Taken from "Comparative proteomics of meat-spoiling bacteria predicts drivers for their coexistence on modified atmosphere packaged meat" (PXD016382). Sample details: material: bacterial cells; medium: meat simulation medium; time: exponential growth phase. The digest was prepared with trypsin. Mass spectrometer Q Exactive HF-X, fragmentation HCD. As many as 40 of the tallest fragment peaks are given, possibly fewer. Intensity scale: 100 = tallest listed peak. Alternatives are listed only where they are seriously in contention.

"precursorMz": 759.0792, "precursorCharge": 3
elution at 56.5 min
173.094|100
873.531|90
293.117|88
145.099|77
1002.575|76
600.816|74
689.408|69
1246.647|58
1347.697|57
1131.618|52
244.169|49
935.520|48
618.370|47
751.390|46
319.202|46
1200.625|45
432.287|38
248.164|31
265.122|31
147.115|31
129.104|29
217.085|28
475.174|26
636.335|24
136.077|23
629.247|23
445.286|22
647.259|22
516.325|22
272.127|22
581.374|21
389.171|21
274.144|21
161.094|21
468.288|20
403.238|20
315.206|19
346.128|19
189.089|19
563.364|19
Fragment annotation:
147.12 → y1
935.52 → y18++
293.12 → b2
265.12 → a2
136.08 → imm(Y)
Candidates, best first:
* YEIPVGWTTDVNAAALGELKK: 60%
Precursor neutral mass: 2274.216 Da